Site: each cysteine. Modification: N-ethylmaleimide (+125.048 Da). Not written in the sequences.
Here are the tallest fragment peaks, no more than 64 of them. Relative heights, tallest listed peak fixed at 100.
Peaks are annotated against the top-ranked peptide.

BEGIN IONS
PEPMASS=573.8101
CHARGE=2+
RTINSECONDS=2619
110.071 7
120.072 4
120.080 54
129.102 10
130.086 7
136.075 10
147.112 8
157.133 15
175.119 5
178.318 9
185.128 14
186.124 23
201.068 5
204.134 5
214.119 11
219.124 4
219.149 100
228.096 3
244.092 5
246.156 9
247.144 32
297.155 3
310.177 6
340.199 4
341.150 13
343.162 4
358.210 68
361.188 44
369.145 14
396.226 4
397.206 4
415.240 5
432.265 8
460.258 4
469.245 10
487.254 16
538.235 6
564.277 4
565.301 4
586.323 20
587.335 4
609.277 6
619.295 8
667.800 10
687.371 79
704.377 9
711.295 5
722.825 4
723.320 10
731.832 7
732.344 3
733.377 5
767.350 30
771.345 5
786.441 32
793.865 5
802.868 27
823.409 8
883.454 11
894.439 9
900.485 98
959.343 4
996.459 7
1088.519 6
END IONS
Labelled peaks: 147.11 y1, 204.13 y2, 358.21 y4, 487.25 y5, 586.32 y6, 687.37 y7, 786.44 y8, 900.49 y9, 247.14 b2, 361.19 b3, 460.26 b4, 129.10 y1-H2O, 130.09 y1-NH3, 186.12 y2-H2O, 340.20 y4-H2O, 883.45 y9-NH3, 219.15 a2, 432.27 a4, 565.30 prec-NH3^2+, 214.12 int VN, 341.15 int Q[+0.9840]PGG, 120.08 imm(F)
Proposed sequence: FVNVTVQ[+0.9840]PGGK
Certainty: near certain, 99%
Next best: none
PTMs: deamidation on Q7
Formula: C52H83N13O16
Calculated mass: 1145.6081 Da
Error: -2.1 ppm
Intensity explained: 67%
Neutral mass: 1145.606 Da
Order not fixed by the main ion series: F1-V2, P8-G9

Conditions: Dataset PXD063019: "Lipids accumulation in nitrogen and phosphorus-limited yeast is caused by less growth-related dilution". The study covers Yarrowia lipolytica and Rhodotorula toruloides. Conditions of this sample: strain: IFO0880; material: cells; method: label-free data-dependent acquisition, Orbitrap Fusion Lumos. For digestion, trypsin was used. The fragments were produced by HCD.